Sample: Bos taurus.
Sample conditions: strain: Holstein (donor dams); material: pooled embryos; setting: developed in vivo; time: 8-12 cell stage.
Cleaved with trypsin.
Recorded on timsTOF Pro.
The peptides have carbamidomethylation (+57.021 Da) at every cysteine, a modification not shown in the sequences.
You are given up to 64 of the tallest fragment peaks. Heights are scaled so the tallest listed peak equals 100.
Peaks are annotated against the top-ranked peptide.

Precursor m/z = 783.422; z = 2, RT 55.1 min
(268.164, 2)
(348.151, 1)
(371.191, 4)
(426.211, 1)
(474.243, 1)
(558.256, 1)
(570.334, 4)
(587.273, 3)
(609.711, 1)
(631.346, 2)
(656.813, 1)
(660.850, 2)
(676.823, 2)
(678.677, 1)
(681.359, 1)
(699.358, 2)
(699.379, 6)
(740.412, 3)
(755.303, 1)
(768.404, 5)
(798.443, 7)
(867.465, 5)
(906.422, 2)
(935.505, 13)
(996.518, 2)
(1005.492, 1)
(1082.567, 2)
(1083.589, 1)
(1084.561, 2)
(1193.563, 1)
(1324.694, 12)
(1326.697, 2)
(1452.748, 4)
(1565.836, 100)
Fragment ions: 570.334 y5, 699.379 y6, 798.443 y7, 935.505 y8, 1082.567 y9, 1324.694 y11, 1452.748 y12, 371.191 b3, 631.346 b5, 768.404 b6, 867.465 b7, 996.518 b8, 681.359 y6-H2O, 1565.836 prec, 268.164 PGL internal
Possible sequences:
1. IQELFHVEPGLQR (confidence 99%)
Mods: none | Calculated monoisotopic mass: 1564.8362 Da | Intensity explained: 85% | Cleavages seen: 8 of 12 | From protein: E3 ubiquitin-protein ligase UHRF1 (UHRF1, A7E320) | Location: 32-44 | Residues whose order the peaks leave open: P9-R13